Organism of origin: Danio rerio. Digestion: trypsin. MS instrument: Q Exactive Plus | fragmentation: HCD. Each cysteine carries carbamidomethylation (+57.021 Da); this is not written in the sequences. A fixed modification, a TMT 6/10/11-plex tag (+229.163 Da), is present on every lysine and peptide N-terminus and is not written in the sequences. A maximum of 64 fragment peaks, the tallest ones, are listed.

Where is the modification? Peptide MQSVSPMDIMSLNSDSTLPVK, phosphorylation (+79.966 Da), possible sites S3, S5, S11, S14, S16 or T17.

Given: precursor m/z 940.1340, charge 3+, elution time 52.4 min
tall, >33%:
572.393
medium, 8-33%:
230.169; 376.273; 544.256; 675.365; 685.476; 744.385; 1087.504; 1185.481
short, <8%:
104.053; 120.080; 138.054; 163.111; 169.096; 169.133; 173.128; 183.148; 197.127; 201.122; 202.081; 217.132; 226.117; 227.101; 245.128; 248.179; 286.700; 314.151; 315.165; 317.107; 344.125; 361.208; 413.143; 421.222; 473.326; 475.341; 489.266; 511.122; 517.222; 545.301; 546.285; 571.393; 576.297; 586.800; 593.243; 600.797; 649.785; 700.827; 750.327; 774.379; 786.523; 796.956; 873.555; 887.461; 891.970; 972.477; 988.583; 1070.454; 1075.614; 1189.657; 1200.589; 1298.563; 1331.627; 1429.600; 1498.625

The modification sits at S5, so the peptide is MQSVS[Phospho]PMDIMSLNSDSTLPVK. Modification at S5 explains b3 at 576.297 and b4 at 675.365; modification at S3 does not. The signal assigned to b8 at 1185.481, b9 at 1298.563 and b10 at 1429.600 is compatible with S5 and not with S11. The ion evidence from b8 at 1185.481, y9 at 1189.657 and b9 at 1298.563 matches a modified S5 and not a modification on S14.

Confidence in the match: almost certain
Annotated peaks:
m/z 376.273: y1
m/z 475.341: y2
m/z 572.393: y3
m/z 286.700: y3^2
m/z 685.476: y4
m/z 786.523: y5
m/z 873.555: y6
m/z 988.583: y7
m/z 1075.614: y8
m/z 1189.657: y9
m/z 361.208: b1
m/z 489.266: b2
m/z 576.297: b3
m/z 675.365: b4
m/z 1070.454: b7
m/z 1185.481: b8
m/z 1298.563: b9
m/z 1429.600: b10
m/z 744.385: b5-H3PO4
m/z 972.477: b7-H3PO4
m/z 1087.504: b8-H3PO4
m/z 1200.589: b9-H3PO4
m/z 1331.627: b10-H3PO4
m/z 1498.625: b11-H2O
m/z 169.133: int(PV-CO)
m/z 173.128: int(SL-CO)
m/z 197.127: int(PV)
m/z 201.122: int(SL)
m/z 202.081: int(NS)
m/z 315.165: int(QSV)
m/z 317.107: int(NSD)
m/z 344.125: int(PMD)
m/z 511.122: int(S[Phospho]PMD)
m/z 104.053: imm M
m/z 230.169: whole tag